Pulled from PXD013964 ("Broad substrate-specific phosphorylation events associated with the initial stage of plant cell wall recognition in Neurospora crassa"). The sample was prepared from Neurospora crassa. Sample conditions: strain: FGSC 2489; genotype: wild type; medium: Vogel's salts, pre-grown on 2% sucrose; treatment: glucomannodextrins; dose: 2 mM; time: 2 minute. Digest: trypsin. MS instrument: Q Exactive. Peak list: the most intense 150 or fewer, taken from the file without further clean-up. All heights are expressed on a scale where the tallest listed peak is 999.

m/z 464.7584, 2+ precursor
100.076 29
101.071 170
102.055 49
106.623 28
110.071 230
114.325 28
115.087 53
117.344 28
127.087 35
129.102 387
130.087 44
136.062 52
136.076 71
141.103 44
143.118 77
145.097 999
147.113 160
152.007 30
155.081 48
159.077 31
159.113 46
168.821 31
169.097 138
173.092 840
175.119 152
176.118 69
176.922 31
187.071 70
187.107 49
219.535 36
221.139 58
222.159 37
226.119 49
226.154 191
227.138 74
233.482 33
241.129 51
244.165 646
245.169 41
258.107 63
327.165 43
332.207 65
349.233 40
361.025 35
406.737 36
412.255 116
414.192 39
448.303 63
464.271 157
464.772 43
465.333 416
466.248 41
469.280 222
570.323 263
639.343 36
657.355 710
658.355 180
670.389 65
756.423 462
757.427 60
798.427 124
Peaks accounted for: 129.102: y1-H2O+; 130.087: y1-NH3+; 141.103: internal PA-CO; 145.097: a2+; 147.113: y1+; 155.081: b2-H2O+; 159.077: internal TG; 159.113: internal VS-CO; 169.097: internal PA; 173.092: b2+; 187.107: internal VS; 226.119: internal GPA; 226.154: y2-H2O+; 227.138: y2-NH3+; 244.165: y2+; 245.169: y2+ M+1; 327.165: internal TGPA; 412.255: y4+; 469.280: y5+; 570.323: y6+; 639.343: y7-H2O+; 657.355: y7+; 658.355: y7+ M+1; 756.423: y8+; 757.427: y8+ M+1
Assignment: TAVSTGPAPK (very high, 99%)
Mods: none
Molecular formula: C40H69N11O14
Precursor error: -0.3 ppm
Backbone bonds with an ion: 7 of 9
Protein: Small-subunit processome Utp12 domain-containing protein (NCU08421, Q7SBY7)
Location: 32-41
Neutral mass: 927.502 Da
Stretches of unproven order: T1-A2, P7-A8